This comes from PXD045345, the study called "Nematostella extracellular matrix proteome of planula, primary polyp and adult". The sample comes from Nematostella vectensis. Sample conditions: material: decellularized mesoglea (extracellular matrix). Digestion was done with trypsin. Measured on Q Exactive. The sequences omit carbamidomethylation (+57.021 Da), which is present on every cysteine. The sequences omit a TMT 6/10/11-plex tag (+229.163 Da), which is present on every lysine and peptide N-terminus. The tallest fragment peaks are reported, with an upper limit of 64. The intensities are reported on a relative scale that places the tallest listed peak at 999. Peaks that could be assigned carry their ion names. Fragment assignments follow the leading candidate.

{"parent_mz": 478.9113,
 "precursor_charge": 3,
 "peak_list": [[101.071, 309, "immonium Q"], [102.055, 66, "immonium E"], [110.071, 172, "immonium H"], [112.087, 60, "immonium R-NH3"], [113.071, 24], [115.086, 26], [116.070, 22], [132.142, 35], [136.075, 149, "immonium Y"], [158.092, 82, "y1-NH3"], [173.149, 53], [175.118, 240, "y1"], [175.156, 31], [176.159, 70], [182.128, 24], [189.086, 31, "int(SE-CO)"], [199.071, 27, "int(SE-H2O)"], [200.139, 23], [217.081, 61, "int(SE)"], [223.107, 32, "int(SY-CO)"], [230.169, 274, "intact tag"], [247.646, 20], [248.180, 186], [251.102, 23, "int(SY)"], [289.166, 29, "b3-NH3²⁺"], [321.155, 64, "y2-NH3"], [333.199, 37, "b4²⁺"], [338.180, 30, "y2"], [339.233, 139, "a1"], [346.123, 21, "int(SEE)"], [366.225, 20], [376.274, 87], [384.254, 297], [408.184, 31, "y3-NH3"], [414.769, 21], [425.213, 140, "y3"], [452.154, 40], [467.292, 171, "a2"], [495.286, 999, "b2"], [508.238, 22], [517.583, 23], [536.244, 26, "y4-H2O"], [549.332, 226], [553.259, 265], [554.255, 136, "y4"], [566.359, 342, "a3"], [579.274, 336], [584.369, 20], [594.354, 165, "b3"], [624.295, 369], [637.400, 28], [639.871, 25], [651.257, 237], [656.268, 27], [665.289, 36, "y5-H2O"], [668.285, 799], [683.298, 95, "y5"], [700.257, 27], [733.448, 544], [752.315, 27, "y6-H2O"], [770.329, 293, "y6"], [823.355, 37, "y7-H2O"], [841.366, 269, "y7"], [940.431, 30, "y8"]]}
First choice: HQVASEESYR
Est. probability: 99%
Mods: only the fixed ones | Calculated monoisotopic mass: 1433.7102 Da | Mass error: +1.3 ppm | Share of listed intensity explained: 54% | Bond coverage: 8 of 9 | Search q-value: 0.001 | Measured neutral mass: 1433.712 Da | Stretches of unproven order: H1-Q2